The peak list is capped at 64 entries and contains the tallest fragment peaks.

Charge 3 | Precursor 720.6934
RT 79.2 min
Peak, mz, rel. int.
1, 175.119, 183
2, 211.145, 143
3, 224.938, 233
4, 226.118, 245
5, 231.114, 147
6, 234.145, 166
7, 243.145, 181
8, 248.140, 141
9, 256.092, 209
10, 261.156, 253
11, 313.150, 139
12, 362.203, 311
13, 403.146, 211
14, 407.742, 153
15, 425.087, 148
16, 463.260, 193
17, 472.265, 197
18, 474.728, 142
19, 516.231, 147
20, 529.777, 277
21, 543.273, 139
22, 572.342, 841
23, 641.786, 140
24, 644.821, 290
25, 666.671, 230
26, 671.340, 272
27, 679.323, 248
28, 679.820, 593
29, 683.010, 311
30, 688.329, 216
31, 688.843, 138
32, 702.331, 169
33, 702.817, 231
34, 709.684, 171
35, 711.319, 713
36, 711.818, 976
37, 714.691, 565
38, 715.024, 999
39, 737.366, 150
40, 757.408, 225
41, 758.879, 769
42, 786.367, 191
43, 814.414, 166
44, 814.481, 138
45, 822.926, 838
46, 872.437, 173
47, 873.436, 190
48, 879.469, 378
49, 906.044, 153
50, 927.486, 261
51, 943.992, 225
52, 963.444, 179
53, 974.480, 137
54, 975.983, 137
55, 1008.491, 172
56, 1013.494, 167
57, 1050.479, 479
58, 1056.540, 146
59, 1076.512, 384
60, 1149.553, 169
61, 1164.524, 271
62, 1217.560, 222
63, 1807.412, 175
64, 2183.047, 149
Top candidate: GSEELKLDTEDENKPITNK
ID confidence: almost certain, 99%
PTMs: none
Molecular formula: C90H150N24O37
Calculated mass: 2159.0594 Da
Taxon: Drosophila melanogaster
Precursor neutral mass: 2159.058 Da
Order not shown by the fragments: G1-E3, T9-E10, N13-K14, P15-I16, N18-K19
Interpreted peaks:
  211.145 internal PI
  243.145 y2-H2O+
  256.092 b3-H2O+
  261.156 y2+
  362.203 y3+
  403.146 b4+
  407.742 y7++
  463.260 y8-H2O++
  472.265 y8++
  516.231 b5+
  529.777 y9++
  572.342 y5+
  644.821 y11++
  702.331 y12++
  714.691 parent-H2O+++
  715.024 parent-NH3+++
  757.408 b7+
  758.879 y13++
  786.367 b14-NH3++
  814.414 y14-NH3++
  814.481 y7+
  822.926 y14++
  872.437 b8+
  873.436 b8+ iso1
  879.469 y15++
  943.992 y16++
  1217.560 b11+

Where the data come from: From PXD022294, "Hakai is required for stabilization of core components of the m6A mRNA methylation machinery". The sample is from Drosophila melanogaster. The sample: strain: S2R+; material: cells; genotype: control knockdown (lacZ dsRNA). The digesting enzyme was trypsin. Precursors were fragmented using HCD; instrument: Q Exactive Plus.